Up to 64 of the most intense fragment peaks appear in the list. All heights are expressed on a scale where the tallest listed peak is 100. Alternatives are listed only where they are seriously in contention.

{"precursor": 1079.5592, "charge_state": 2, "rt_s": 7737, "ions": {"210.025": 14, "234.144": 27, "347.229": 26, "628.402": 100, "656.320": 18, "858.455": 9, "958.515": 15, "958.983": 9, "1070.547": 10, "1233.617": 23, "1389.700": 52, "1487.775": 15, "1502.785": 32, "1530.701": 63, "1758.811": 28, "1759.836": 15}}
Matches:
1. LEAEGGVLGVC(cam)DKSDPALISK (probable)
Modifications: carbamidomethylation on C11
Theoretical neutral mass: 2157.0987 Da
Precursor mass error: +2.4 ppm
Intensity explained: 79%
Cleavages seen: 7 of 20
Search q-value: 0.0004
From protein: S1 motif domain-containing protein (PP_4563, Q88EA3)
Organism: Pseudomonas putida
Observed mass: 2157.104 Da
Order not shown by the fragments: L1-E4, G5-V7, G9-V10, C11-D15, P16-L18, S20-K21
Fragment matches: 234.144: y2 | 347.229: y3 | 628.402: y6 | 656.320: b7 | 858.455: y17++ | 1070.547: parent-H2O++ | 1233.617: y11 | 1389.700: y13 | 1502.785: y14 | 1530.701: b15

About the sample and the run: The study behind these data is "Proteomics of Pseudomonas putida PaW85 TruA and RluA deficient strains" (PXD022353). Organism of origin: Pseudomonas putida KT2440. Proteins were digested with trypsin. The data come from LTQ Orbitrap XL.